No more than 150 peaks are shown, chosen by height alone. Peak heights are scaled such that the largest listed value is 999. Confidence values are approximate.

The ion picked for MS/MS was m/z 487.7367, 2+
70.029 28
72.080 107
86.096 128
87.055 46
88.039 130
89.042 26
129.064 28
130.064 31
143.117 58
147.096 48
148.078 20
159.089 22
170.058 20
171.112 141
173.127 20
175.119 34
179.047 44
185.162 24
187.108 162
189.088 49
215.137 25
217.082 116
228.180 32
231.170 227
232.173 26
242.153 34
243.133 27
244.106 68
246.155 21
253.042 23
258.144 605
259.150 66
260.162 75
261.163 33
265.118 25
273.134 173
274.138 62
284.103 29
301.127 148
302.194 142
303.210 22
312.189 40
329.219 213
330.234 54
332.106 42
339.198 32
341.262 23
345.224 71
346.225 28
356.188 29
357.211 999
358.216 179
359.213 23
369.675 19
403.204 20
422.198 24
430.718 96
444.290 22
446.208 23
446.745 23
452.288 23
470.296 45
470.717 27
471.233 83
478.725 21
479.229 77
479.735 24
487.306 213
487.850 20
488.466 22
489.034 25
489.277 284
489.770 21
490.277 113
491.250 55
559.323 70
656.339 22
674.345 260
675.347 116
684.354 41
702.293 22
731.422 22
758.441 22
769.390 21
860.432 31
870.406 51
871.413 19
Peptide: NWDDVVAR
Posterior probability: 99%
Modified residues: none; Chemical formula: C42H63N13O14; Monoisotopic mass: 973.4617 Da; Mass error: -3.0 ppm; Share of listed intensity explained: 24%; Bonds covered: 7 of 7; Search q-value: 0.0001; Organism: Methylotuvimicrobium alcaliphilum; Precursor neutral mass: 973.459 Da; Residues the ladder does not order: none
Ion assignments: 674.345 (y6), 273.134 (a2), 301.127 (b2), 88.039 (imm(D)), 675.347 (y6 M+1), 72.080 (imm(V)), 430.718 (y7 2+), 479.229 (parent-NH3 2+), 345.224 (y3), 559.323 (y5), 274.138 (a2 M+1), 87.055 (a1), 175.119 (y1), 860.432 (y7), 284.103 (b2-NH3), 346.225 (y3 M+1), 89.042 (imm(D) M+1), 479.735 (parent-NH3 2+ M+1), 422.198 (y7-NH3 2+), 159.089 (imm(W)), 656.339 (y6-H2O), 444.290 (y4), 246.155 (y2), 478.725 (parent-H2O 2+)

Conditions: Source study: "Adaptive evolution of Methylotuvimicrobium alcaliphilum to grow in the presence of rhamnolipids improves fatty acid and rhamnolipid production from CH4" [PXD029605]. Sampled organism(s): Methylotuvimicrobium alcaliphilum 20Z. The sample: material: cells; medium: Pi medium with methane. Digestion protease: trypsin. Spectrometer: 6550 iFunnel Q-TOF LC/MS.